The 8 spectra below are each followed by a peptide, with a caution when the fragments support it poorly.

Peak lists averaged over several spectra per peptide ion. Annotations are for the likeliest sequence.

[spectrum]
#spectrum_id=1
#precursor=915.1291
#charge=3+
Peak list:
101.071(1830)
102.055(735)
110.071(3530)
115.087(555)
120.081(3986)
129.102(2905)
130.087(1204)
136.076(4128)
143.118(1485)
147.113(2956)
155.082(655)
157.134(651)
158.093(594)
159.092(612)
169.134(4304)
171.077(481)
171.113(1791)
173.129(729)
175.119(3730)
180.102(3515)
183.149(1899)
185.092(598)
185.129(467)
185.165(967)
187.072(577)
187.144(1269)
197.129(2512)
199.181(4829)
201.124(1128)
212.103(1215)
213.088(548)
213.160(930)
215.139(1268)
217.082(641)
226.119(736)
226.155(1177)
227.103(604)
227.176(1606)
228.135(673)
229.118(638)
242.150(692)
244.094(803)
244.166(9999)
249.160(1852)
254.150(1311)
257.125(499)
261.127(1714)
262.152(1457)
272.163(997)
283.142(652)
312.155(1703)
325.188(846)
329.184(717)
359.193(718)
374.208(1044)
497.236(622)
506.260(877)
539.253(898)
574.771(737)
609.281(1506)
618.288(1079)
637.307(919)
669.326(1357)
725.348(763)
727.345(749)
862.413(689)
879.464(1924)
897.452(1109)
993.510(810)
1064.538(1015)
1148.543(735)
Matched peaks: {"imm(Q)": 101.071, "imm(E)": 102.055, "imm(H)": 110.071, "imm(F)": 120.081, "y1-H2O+": 129.102, "y1-NH3+": 130.087, "imm(Y)": 136.076, "y1+": 147.113, "internal-PV-CO": 169.134, "y3++": 180.102, "internal-DP-CO": 185.092, "internal-PV": 197.129, "a2+": 199.181, "internal-VE-CO": 201.124, "internal-NP": 212.103, "internal-DP": 213.088, "y2-H2O+": 226.155, "b2+": 227.176, "internal-VE": 229.118, "internal-DQ": 244.094, "y2+": 244.166, "internal-AAN": 257.125, "internal-ANP": 283.142, "internal-PVD": 312.155, "internal-NPL": 325.188, "y3+": 359.193, "internal-PLY": 374.208, "internal-PVDQG": 497.236, "y4+": 506.260, "internal-LYFD": 539.253, "y5+": 669.326, "y7+": 879.464, "y8+": 993.510, "y9+": 1064.538}
Ranking: {"ILPVDQGVEHSAGASFAANPLYFDPK": 0.90}
Calculated monoisotopic mass: 2742.3653 Da | Protein match: Fructose-bisphosphate aldolase class 1 (fbaB, P0A991) | Residues: 70-95

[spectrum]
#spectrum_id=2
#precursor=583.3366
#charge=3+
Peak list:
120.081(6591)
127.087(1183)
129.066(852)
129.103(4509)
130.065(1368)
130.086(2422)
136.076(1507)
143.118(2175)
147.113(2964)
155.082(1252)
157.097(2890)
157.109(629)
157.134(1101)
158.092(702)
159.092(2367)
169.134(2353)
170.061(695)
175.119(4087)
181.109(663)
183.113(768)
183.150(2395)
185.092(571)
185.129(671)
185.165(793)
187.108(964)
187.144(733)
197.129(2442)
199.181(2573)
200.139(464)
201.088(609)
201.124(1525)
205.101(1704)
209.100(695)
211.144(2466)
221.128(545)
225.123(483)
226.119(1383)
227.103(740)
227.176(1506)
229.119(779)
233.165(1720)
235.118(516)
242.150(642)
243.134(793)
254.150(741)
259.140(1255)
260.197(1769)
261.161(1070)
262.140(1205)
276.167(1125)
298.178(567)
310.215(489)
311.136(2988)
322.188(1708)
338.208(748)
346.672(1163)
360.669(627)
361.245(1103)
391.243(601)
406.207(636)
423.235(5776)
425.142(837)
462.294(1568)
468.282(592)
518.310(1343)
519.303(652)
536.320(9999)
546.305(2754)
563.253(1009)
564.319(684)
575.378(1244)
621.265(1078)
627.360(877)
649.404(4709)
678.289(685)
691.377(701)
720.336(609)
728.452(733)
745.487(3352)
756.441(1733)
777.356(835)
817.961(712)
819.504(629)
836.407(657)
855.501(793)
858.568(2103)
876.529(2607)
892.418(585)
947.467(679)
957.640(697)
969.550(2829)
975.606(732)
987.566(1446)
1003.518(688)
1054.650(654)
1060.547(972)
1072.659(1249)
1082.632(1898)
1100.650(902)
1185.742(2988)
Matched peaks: {"y1-H2O+": 129.103, "y1-NH3+": 130.086, "a2+": 143.118, "y1+": 147.113, "y2+": 260.197, "y3+": 361.245, "y4+": 462.294, "y5+": 575.378, "y7-NH3+": 728.452, "y7+": 745.487, "y16++": 817.961, "y8+": 858.568, "y9+": 957.640, "b10+": 1003.518, "y10-H2O+": 1054.650, "b11+": 1060.547, "y10+": 1072.659}
Ranking: {"IGPVDGHDVLGLITTLK": 0.99}
Calculated monoisotopic mass: 1746.9880 Da | Protein match: 1-deoxy-D-xylulose-5-phosphate synthase (dxs, P77488) | Residues: 251-267

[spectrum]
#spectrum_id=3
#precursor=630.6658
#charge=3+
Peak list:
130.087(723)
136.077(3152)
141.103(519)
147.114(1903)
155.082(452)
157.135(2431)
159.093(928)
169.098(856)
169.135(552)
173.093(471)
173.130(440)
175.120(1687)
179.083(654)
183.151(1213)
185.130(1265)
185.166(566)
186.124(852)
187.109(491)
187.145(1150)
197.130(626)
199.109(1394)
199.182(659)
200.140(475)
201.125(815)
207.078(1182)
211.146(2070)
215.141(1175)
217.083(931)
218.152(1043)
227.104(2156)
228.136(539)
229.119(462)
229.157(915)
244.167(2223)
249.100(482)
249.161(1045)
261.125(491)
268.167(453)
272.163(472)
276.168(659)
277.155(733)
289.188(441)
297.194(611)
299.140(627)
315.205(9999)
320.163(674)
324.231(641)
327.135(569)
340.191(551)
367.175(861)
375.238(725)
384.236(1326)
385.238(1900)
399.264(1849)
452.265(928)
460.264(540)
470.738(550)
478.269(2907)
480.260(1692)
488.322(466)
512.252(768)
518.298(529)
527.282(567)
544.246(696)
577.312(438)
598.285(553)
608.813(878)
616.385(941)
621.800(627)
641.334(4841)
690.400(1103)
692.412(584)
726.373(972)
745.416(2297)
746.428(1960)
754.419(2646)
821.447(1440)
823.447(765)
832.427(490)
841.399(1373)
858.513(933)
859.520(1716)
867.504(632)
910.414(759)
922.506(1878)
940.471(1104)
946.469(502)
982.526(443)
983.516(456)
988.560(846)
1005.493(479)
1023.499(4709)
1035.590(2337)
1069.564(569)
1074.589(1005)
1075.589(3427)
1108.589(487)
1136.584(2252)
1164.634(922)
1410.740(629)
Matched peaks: {"y1-NH3+": 130.087, "imm(Y)": 136.077, "y1+": 147.114, "a2+": 187.145, "b2-H2O+": 197.130, "y2-H2O+": 200.140, "y2-NH3+": 201.125, "b2+": 215.141, "y2+": 218.152, "y3-H2O+": 297.194, "y3+": 315.205, "internal-TQH": 367.175, "a4+": 452.265, "y4-H2O+": 460.264, "y4+": 478.269, "b4+": 480.260, "b9++": 512.252, "internal-PLMSD": 544.246, "b5+": 577.312, "y5+": 641.334, "b6+": 690.400, "y6+": 754.419, "b7+": 821.447, "y7+": 867.504, "y8+": 982.526, "y8+ isotope": 983.516, "b9-H2O+": 1005.493, "b9+": 1023.499, "y9+": 1069.564, "a10+": 1108.589, "b10+": 1136.584, "y12+": 1410.740}
Ranking: {"ITQHPLMSDLIYYPAK": 0.99}
Calculated monoisotopic mass: 1888.9757 Da

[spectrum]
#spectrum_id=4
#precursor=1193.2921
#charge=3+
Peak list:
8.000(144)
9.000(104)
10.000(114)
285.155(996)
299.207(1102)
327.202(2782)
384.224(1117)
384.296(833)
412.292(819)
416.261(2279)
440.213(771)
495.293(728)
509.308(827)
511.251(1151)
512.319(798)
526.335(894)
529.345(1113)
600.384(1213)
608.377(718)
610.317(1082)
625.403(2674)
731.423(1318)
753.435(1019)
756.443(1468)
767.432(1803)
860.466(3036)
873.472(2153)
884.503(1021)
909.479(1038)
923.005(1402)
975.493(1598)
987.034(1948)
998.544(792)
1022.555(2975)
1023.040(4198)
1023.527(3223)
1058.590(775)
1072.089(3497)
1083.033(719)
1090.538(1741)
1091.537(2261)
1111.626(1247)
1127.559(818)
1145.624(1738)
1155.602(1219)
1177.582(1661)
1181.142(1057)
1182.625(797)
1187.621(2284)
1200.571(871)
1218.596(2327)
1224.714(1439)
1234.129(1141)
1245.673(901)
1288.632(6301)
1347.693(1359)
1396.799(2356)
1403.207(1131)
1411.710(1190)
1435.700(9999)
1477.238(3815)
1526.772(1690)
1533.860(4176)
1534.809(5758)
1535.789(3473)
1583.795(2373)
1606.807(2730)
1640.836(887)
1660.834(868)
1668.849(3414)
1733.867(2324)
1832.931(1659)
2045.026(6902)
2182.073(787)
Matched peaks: {"internal-GLN": 285.155, "b3+": 299.207, "internal-LNV": 327.202, "internal-GLNV": 384.224, "a4+": 384.296, "b4+": 412.292, "y4+": 416.261, "internal-PDVQ": 440.213, "b5-NH3+": 509.308, "internal-PDVQA": 511.251, "y5-NH3+": 512.319, "b5+": 526.335, "y5+": 529.345, "y6+": 600.384, "b6-NH3+": 608.377, "internal-PDVQAV": 610.317, "b6+": 625.403, "y7+": 731.423, "b7+": 756.443, "b14++": 767.432, "y8+": 860.466, "b16++": 873.472, "b8+": 884.503, "b17++": 923.005, "y9+": 975.493, "b18++": 987.034, "b9+": 998.544, "b19++": 1022.555, "b20++": 1072.089, "y20-NH3++": 1083.033, "y20++": 1091.537, "b10+": 1111.626, "b21++": 1145.624, "y32+++": 1155.602, "y22++": 1177.582, "b22++": 1181.142, "prec-NH3+++": 1187.621, "y11-NH3+": 1200.571, "b11+": 1224.714, "y23++": 1234.129, "y12+": 1288.632, "y25++": 1347.693, "b13+": 1396.799, "y26-NH3++": 1403.207, "y26++": 1411.710, "y13+": 1435.700, "y27++": 1477.238, "y28++": 1526.772, "b14+": 1533.860, "y29++": 1583.795, "y31++": 1668.849, "y16+": 1733.867, "y17+": 1832.931, "y19+": 2045.026, "y20+": 2182.073}
Ranking: {"IKGLNVMQNLLTAHPDVQAVFAQNDEMALGALR": 0.99}
Calculated monoisotopic mass: 3576.8545 Da | Protein match: Ribose import binding protein RbsB (rbsB, P02925) | Residues: 192-224

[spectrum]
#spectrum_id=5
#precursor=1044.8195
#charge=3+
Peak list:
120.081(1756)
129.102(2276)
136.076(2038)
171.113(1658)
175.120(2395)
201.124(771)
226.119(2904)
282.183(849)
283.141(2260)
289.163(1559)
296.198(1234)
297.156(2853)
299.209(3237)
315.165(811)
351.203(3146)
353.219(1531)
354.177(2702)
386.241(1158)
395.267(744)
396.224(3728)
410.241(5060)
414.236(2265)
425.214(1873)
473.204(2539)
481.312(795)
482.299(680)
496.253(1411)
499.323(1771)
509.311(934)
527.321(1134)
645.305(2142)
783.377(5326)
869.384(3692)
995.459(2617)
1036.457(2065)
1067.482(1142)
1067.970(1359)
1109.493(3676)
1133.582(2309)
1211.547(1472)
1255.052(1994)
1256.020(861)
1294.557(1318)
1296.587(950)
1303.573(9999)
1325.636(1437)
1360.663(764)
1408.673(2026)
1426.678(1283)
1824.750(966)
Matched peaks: {"imm(Y)": 136.076, "b2+": 171.113, "y1+": 175.120, "y2+": 289.163, "internal-SLN-H2O": 297.156, "internal-SLN": 315.165, "a5+": 386.241, "b5-H2O+": 396.224, "b5+": 414.236, "internal-PPYD": 473.204, "a6+": 499.323, "b6-H2O+": 509.311, "b6+": 527.321, "y6+": 783.377, "y8+": 995.459, "y19++": 1067.482, "y19++ isotope": 1067.970, "y9+": 1109.493, "y22++": 1255.052, "y23-H2O++": 1294.557, "y23++": 1303.573}
Ranking: {"IGGVSLPPYDSLNLGAHC[Carbamidomethyl]GDNPDHVEENR": 0.90}
Calculated monoisotopic mass: 3131.4367 Da | Protein match: Purine nucleoside phosphorylase YfiH (yfiH, P33644) | Residues: 23-51

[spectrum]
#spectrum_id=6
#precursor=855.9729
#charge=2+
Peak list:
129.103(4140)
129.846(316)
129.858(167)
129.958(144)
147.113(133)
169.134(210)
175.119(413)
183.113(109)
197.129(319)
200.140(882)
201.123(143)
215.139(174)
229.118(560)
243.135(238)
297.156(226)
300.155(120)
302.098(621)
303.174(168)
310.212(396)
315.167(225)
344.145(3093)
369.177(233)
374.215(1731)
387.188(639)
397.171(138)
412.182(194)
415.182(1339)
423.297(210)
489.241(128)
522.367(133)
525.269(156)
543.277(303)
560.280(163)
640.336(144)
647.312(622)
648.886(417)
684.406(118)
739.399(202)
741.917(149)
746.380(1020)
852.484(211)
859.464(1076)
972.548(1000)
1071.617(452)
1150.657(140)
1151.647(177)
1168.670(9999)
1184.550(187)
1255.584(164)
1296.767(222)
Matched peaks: {"internal-PV-CO": 169.134, "y1+": 175.119, "internal-PV": 197.129, "internal-AK": 200.140, "a2+": 201.123, "b2+": 229.118, "internal-DDA": 302.098, "internal-PVL": 310.212, "internal-DAK": 315.167, "b3+": 344.145, "y4+": 374.215, "a4+": 387.188, "b4-H2O+": 397.171, "b4+": 415.182, "internal-PVLI": 423.297, "y5+": 489.241, "internal-PVLIV": 522.367, "b5-H2O+": 525.269, "b5+": 543.277, "y6+": 560.280, "b6+": 640.336, "y7+": 647.312, "y13++": 648.886, "y14++": 684.406, "b7+": 739.399, "y15++": 741.917, "y8+": 746.380, "b8+": 852.484, "y9+": 859.464, "y10+": 972.548, "y11+": 1071.617, "y12-H2O+": 1150.657, "y12-H2O+ isotope": 1151.647, "y12+": 1168.670, "y13+": 1296.767}
Ranking: {"IDDAKPVLIVSADAGAR": 0.99}
Calculated monoisotopic mass: 1709.9312 Da | Protein match: Propionate--CoA ligase (prpE, P77495) | Residues: 151-167

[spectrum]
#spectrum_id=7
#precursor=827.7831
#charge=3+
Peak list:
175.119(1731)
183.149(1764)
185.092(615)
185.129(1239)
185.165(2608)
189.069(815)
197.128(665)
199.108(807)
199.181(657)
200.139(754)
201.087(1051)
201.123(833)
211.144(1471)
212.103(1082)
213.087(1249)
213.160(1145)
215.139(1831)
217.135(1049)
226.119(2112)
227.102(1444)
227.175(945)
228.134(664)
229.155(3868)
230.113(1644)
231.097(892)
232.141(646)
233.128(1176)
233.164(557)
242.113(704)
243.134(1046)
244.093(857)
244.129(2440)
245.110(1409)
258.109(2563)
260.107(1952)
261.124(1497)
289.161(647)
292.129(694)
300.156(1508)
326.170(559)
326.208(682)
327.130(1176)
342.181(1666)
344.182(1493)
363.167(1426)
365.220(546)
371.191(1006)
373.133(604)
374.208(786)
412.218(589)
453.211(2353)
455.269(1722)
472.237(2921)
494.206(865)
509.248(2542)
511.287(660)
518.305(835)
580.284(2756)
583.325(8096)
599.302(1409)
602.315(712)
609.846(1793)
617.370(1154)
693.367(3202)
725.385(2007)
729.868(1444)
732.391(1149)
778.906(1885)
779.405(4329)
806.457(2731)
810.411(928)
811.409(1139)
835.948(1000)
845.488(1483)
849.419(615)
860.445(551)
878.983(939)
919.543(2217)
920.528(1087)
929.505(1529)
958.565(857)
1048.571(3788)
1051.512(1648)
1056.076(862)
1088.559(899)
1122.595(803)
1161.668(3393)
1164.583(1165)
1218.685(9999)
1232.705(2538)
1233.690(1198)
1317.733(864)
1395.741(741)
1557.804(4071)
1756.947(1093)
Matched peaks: {"y1+": 175.119, "internal-PSG": 242.113, "internal-GEA": 258.109, "b3+": 300.156, "internal-PNN[Deamidated]": 327.130, "b4+": 371.191, "internal-PYL": 374.208, "y5+": 518.305, "internal-PYLLD": 602.315, "y11++": 609.846, "y6+": 617.370, "b8+": 725.385, "y7+": 732.391, "y8+": 845.488, "y16++": 878.983, "y9+": 958.565, "b11+": 1051.512, "y20++": 1056.076, "b12+": 1164.583, "y11+": 1218.685, "y12+": 1317.733, "y16+": 1756.947}
Ranking: {"IGEAPSGIPNN[Deamidated]LVPYLLDVASGKR": 0.55, "IGEAPSGIPN[Deamidated]NLVPYLLDVASGKR": 0.45}
The peaks do not settle the modification site.

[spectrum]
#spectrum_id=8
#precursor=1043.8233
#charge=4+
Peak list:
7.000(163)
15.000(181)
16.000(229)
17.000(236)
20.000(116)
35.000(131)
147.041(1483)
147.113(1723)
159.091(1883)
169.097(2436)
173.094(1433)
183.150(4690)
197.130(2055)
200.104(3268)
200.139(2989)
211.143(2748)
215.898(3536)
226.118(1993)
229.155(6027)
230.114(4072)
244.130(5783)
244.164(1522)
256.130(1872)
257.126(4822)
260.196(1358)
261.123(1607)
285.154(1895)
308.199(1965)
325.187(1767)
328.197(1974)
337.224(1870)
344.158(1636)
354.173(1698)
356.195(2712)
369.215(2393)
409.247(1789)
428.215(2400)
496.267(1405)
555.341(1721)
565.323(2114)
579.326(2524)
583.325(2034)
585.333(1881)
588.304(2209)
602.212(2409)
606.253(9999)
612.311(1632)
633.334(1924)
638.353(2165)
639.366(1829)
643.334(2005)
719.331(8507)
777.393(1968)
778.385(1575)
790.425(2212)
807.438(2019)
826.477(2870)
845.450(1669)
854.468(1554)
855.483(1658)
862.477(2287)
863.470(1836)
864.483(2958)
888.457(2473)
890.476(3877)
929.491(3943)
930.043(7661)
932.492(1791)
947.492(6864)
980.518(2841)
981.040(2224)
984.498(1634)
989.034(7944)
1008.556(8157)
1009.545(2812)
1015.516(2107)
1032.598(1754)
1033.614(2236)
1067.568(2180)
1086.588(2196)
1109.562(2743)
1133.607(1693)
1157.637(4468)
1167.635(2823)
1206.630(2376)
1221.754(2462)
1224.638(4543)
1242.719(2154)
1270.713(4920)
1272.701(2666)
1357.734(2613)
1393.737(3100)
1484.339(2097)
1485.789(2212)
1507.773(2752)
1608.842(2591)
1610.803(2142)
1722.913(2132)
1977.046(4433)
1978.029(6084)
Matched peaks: {"y1+": 147.113, "internal-PAS": 256.130, "y2+": 260.196, "internal-GIN": 285.154, "internal-GVPA": 325.187, "internal-SQQ": 344.158, "internal-PASL": 369.215, "y9-NH3++": 496.267, "b11++": 579.326, "y11++": 612.311, "b5+": 633.334, "b7+": 777.393, "b7+ isotope": 778.385, "b15++": 807.438, "b16-NH3++": 855.483, "a8+": 862.477, "a8+ isotope": 863.470, "b8+": 890.476, "b9-H2O+": 929.491, "y18-NH3++": 932.492, "b9+": 947.492, "y19-H2O++": 980.518, "y9+": 1008.556, "y9+ isotope": 1009.545, "y21++": 1067.568, "b11+": 1157.637, "y11-NH3+": 1206.630, "a12+": 1242.719, "b12+": 1270.713, "b13+": 1357.734, "y13+": 1393.737, "b14+": 1485.789, "y16+": 1722.913, "y19+": 1978.029}
Ranking: {"IERYAGSLGPLLSQQLIAKGVPASLTN[Deamidated]GINTPDSQIAHLK": 0.75, "IERYAGSLGPLLSQQLIAKGVPASLTNGIN[Deamidated]TPDSQIAHLK": 0.15}
The peaks do not settle the modification site.

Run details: The sample material stems from Escherichia coli. The spectra were recorded with HCD fragmentation.